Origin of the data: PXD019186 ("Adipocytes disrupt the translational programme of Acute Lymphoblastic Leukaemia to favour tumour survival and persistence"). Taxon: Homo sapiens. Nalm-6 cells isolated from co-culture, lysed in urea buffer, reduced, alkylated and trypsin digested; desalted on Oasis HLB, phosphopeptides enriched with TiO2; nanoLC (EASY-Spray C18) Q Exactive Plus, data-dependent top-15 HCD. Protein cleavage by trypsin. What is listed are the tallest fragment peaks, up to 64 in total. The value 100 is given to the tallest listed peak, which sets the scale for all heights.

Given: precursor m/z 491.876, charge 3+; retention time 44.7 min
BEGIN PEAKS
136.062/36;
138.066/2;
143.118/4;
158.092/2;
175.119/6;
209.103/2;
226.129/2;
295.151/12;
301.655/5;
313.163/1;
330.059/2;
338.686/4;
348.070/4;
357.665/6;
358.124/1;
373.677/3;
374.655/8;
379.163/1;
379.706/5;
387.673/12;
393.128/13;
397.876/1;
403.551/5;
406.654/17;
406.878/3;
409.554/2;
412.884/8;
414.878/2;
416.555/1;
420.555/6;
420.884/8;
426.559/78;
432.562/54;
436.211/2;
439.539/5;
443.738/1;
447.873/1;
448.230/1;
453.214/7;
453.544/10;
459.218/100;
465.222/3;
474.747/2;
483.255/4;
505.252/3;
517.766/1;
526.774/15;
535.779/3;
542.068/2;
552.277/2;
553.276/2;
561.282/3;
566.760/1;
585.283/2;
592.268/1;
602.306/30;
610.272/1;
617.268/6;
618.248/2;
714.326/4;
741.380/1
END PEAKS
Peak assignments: 175.119 = y1+, 448.230 = y3+, 505.252 = y4+, 602.306 = y5+, 301.655 = y5++, 379.706 = y6++, 443.738 = y7++, 436.211 = y10+++, 158.092 = y1-NH3+, 585.283 = y5-NH3+, 741.380 = y6-NH3+, 483.255 = y8-H2O++, 526.774 = y9-H3PO4++, 566.760 = y9-H2O++, 226.129 = b2-H3PO4+, 393.128 = b3-H3PO4+, 387.673 = b6-H3PO4++, 459.218 = parent-H3PO4+++
Match: S[Phospho]RS[Phospho]PQRPGWSR, firm, 99%
Mods: phosphorylation on S1 and phosphorylation on S3; Share of listed intensity explained: 39%; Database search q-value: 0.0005; Protein match: Serine/arginine repetitive matrix protein 2 (SRRM2, Q9UQ35); Location: 534-544; Measured neutral mass: 1472.606 Da; Order taken from the database: R2-P4, W9-S10